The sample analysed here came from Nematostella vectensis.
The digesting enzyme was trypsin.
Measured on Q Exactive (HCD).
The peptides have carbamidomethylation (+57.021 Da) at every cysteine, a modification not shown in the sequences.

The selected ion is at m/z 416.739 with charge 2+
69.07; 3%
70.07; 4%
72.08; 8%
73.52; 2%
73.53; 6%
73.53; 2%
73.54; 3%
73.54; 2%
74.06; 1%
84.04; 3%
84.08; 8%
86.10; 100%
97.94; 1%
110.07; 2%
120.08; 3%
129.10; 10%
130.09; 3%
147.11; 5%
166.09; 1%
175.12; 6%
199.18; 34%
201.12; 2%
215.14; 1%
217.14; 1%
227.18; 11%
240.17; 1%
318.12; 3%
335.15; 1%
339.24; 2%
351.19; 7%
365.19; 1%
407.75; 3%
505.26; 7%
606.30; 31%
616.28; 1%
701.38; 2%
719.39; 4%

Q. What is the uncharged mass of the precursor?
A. 831.463 Da, from (m/z − 1.00728) × 2.

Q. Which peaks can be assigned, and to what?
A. 175.12: y1 +R; 335.15: y2 +C; 505.26: y4 +GI; 606.30: y5 +T; 719.39: y6 +L; 227.18: b2 +IL; 318.12: y2-NH3; 701.38: y6-H2O; 351.19: y6-H2O(2+); 199.18: a2; 215.14: internal-LT; 74.06: immonium T; 86.10: immonium L/I

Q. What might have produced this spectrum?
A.
- ILTGICR (confidence 99%)

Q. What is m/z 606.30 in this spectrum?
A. The m/z 606.30 peak is y5, meaning the last 5 residues (TGICR), charge 1+.

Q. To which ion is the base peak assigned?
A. You are looking at immonium L/I at m/z 86.10, which corresponds to the immonium ion of leucine or isoleucine.